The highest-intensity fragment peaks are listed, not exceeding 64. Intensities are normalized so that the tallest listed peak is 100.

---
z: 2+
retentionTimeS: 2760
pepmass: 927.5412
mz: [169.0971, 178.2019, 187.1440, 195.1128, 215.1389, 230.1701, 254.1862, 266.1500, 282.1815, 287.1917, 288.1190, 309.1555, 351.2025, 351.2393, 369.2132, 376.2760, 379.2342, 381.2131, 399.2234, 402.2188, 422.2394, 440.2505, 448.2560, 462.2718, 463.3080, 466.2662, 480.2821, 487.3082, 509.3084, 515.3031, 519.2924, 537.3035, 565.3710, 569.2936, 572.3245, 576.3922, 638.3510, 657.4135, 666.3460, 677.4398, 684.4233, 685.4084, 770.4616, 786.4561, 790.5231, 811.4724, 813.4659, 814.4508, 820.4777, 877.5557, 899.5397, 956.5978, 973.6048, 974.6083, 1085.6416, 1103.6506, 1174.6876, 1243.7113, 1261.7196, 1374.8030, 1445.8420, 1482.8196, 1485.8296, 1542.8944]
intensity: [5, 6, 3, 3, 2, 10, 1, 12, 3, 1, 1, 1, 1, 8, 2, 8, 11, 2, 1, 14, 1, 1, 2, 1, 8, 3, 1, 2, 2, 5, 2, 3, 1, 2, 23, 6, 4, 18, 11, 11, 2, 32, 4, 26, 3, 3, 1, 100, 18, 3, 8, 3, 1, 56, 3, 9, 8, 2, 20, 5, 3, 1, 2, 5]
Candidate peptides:
  TLPPAISAEPSITLSK(tmt) - near certain, 99%
Mods: a TMT 6/10/11-plex tag on K16; Chemical formula: C81[13C]4H145N18[15N]O26; Calculated monoisotopic mass: 1853.0713 Da; Error: -1.8 ppm; From protein: Protein LYRIC (Mtdh, Q80WJ7); Protein positions: 508-523; Taxon: Mus musculus; Precursor neutral mass: 1853.068 Da; Stretches of unproven order: T1-L2
Peak annotations: 187.1440: a(2)+; 215.1389: b(2)+; 230.1701: cleaved tag; 266.1500: int PPA; 282.1815: int PAI; 288.1190: int SAE; 369.2132: int PAIS; 376.2760: y(1)+; 379.2342: int LPPA; 399.2234: int PSIT; 440.2505: int PAISA; 462.2718: b(5)-H2O+; 463.3080: y(2)+; 466.2662: int PPAIS; 480.2821: b(5)+; 537.3035: int PPAISA; 569.2936: int PAISAE; 576.3922: y(3)+; 677.4398: y(4)+; 790.5231: y(5)+; 811.4724: y(14)-H2O++; 820.4777: y(14)++; 877.5557: y(6)+; 956.5978: y(7)-H2O+; 974.6083: y(7)+; 1085.6416: y(8)-H2O+; 1103.6506: y(8)+; 1174.6876: y(9)+; 1243.7113: y(10)-H2O+; 1261.7196: y(10)+; 1374.8030: y(11)+; 1445.8420: y(12)+; 1542.8944: y(13)+

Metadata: The sample under study is from Mus musculus. Sample conditions: run type: fraction series; material: liver; genotype: Hlcs floxed; time: 24 h fasted; tmt mix: eGFP-injected control and iCre-injected Hlcs liver knockout; fraction: 1. The digesting enzyme was trypsin. MS/MS on Orbitrap Fusion Lumos, fragmentation by HCD.